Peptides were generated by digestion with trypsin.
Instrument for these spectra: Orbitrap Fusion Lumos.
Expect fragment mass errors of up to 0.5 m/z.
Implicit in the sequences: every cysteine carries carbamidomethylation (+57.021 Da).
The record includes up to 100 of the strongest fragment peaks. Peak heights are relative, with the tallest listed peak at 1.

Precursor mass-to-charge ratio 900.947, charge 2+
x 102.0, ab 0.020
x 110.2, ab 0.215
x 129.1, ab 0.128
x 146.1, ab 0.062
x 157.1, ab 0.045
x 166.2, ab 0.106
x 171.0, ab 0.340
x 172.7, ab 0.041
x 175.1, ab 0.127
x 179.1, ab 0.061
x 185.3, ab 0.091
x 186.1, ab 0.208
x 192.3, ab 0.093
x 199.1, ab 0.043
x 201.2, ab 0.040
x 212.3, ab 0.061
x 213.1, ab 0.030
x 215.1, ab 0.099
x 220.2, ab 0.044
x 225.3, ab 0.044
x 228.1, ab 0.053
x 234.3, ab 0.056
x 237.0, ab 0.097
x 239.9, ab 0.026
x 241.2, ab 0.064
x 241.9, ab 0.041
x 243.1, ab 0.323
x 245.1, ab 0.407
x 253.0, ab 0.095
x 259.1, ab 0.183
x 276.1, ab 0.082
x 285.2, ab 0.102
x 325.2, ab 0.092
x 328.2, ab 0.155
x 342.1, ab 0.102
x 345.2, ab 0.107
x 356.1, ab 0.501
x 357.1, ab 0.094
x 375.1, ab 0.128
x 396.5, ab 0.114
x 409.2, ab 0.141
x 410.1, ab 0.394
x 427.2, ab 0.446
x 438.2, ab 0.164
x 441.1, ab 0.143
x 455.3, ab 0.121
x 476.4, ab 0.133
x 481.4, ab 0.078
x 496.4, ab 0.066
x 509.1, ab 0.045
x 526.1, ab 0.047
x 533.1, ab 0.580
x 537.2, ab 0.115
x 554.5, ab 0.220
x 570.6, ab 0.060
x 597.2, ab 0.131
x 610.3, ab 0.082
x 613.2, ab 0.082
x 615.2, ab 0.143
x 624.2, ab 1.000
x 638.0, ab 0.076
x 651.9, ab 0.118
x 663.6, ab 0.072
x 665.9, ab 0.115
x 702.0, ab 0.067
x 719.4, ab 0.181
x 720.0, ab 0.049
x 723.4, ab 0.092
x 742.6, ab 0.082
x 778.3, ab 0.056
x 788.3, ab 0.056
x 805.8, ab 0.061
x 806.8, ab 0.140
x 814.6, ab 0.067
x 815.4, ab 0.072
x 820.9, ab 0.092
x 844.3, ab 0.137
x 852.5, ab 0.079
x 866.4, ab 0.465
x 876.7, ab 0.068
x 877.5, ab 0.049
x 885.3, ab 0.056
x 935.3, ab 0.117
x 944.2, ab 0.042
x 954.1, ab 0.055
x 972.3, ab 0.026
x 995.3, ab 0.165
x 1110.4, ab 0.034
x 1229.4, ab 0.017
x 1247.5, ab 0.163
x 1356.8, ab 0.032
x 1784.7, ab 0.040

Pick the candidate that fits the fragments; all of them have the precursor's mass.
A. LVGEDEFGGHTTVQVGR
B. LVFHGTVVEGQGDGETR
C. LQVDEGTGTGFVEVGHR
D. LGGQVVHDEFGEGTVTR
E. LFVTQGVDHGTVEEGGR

D - LGGQVVHDEFGEGTVTR. Matched b and y ions per candidate: 5 for A, 10 for B, 4 for C, 23 for D and 2 for E.

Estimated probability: 99%
Ions assigned: {"y1+": 175.1, "y2+": 276.1, "y3+": 375.1, "y4+": 476.4, "y5+": 533.1, "y7+": 719.4, "y8+": 866.4, "y9+": 995.3, "y10+": 1110.4, "y11+": 1247.5, "y11++": 624.2, "y13++": 723.4, "y16++": 844.3, "b2+": 171.0, "b3+": 228.1, "b4+": 356.1, "b5+": 455.3, "b6+": 554.5, "b9+": 935.3, "y1-H2O+": 157.1, "y2-NH3+": 259.1, "y11-H2O+": 1229.4, "y11-H2O++": 615.2, "b5-NH3+": 438.2, "b6-NH3+": 537.2, "b8-H2O+": 788.3, "a4+": 328.2, "a5+": 427.2, "immonium H": 110.2, "b4+ isotope": 357.1}